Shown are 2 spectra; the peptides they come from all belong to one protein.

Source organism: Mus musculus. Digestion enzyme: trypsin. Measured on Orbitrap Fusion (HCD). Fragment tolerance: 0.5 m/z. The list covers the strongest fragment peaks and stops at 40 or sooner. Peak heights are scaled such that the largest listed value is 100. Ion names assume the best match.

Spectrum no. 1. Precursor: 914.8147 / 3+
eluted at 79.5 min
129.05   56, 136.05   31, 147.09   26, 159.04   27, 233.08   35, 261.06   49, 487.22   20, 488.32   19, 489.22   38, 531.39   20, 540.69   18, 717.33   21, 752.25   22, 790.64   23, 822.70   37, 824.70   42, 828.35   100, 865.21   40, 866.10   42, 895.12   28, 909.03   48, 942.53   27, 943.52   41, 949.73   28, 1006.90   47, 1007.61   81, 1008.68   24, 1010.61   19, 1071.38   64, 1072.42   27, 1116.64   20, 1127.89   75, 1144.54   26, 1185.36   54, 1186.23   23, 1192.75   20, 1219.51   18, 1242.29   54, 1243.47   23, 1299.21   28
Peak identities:
- y1 +K, 147.09
- y17^2+, 949.73
- y18^2+ +D, 1006.90
- y19^2+ +K, 1071.38
- y20^3+ +L, 752.25
- y21^2+ +D, 1185.36
- y21^3+, 790.64
- b2 +ME, 261.06
- b4 +ID, 489.22
- b21^2+, 1192.75
- b23^3+ +VI, 866.10
- y1-H2O, 129.05
- a2, 233.08
- y20^2+ or b20^2+, 1127.89
- parent-H2O^3+, 909.03
Putative IDs: {"MEIDLKDLEAQIEAANKARDEVIK": 0.99}

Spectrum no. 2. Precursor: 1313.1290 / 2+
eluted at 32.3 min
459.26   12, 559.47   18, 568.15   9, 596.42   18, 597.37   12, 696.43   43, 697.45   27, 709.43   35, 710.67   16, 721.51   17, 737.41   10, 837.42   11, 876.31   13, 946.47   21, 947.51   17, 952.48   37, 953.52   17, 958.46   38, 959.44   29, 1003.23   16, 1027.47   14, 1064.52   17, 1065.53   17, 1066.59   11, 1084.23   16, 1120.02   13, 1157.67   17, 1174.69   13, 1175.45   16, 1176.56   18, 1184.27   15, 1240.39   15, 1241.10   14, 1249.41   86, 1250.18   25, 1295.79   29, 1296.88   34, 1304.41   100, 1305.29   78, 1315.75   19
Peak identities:
- y5, 559.47
- y8 +EEE, 946.47
- y10 +LD, 1174.69
- y18^2+, 1084.23
- y19^2+ +A, 1120.02
- y21^2+ +MQ, 1249.41
- b4, 459.26
- b5 +H, 596.42
- b6 +I, 709.43
- b7 +Q, 837.42
- b8 +D, 952.48
- b9 +L, 1065.53
- y10-NH3, 1157.67
- b10-H2O, 1176.56
- parent-H2O^2+, 1304.41
- b8 isotope, 953.52
- b9 isotope, 1066.59
Putative IDs: {"KMQAHIQDLEEQLDEEEGARQK": 0.99}

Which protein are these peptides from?
Myosin-10 (Myh10, Q61879).